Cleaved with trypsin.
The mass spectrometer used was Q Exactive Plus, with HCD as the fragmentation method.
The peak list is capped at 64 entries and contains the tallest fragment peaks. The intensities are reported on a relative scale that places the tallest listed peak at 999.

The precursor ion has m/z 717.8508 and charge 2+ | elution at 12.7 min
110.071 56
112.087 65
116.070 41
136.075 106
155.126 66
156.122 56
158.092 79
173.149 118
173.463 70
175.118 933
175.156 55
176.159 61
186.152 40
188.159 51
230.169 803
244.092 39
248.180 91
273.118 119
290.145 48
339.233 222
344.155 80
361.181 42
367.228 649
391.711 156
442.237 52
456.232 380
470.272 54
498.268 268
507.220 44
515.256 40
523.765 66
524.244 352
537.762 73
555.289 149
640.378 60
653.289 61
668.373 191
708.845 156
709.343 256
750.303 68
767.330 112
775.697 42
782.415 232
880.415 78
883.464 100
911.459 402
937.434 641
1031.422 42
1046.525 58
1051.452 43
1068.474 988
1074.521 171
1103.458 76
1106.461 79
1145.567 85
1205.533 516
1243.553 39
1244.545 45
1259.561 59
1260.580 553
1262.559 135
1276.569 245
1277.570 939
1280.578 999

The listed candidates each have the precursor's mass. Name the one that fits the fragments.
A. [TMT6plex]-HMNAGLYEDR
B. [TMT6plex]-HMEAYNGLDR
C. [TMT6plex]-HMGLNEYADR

Answer: C

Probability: 0.99
Peak labels: {"imm(H)": 110.071, "imm(R-17)": 112.087, "imm(Y)": 136.075, "y1-17": 158.092, "y1": 175.118, "cleaved tag": 230.169, "int(NE)": 244.092, "y2-17": 273.118, "y2": 290.145, "a1": 339.233, "y3-17": 344.155, "y3": 361.181, "b1": 367.228, "b5^2+": 391.711, "b6^2+": 456.232, "a2": 470.272, "b2": 498.268, "y4-17": 507.220, "y4": 524.244, "b7^2+": 537.762, "b3": 555.289, "a4": 640.378, "y5": 653.289, "b4": 668.373, "p-18^2+": 708.845, "p-17^2+": 709.343, "y6-17": 750.303, "y6": 767.330, "b5": 782.415, "y7": 880.415, "a6": 883.464, "b6": 911.459, "y8": 937.434, "a7": 1046.525, "y9-17": 1051.452, "y9": 1068.474, "b7": 1074.521, "b8": 1145.567, "b9-17": 1243.553, "b9": 1260.580}